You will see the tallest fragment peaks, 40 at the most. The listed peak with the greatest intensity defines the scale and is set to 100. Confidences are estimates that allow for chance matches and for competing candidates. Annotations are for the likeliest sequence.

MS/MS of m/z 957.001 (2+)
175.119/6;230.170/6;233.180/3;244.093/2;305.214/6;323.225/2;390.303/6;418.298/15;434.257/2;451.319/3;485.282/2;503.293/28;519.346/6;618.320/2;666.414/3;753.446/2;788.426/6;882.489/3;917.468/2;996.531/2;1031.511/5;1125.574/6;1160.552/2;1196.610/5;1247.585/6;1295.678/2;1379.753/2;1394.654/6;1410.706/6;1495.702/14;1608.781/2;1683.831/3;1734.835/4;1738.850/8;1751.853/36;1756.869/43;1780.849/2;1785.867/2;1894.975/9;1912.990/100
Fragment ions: 175.119 y1, 305.214 tag ion, 390.303 a1, 418.298 b1, 485.282 y4-H2O, 503.293 y4, 519.346 b2, 618.320 y5, 666.414 b3, 753.446 b4, 788.426 y7, 882.489 b5, 917.468 y8, 996.531 b6, 1031.511 y9, 1125.574 b7, 1160.552 y10, 1196.610 b8, 1247.585 y11, 1295.678 b9, 1394.654 y12, 1410.706 b10, 1495.702 y13, 1912.990 precursor
Hits:
#1 [+304.2071]-LTFSENEAVDQLSR (99%)
Share of listed intensity explained: 65% | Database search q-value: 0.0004 | Organism: Python bivittatus | Order not shown by the fragments: Q11-S13

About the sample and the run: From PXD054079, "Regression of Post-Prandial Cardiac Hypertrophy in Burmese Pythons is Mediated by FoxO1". Sample species: Python bivittatus. Experimental condition: material: heart ventricle tissue; mixed: pooled feeding timepoints (TMT multiplex). Peptides were produced with trypsin as the protease. The spectra were recorded on Q Exactive HF-X. Multiply charged fragments may be listed at their singly charged m/z, since the data were charge-deconvoluted.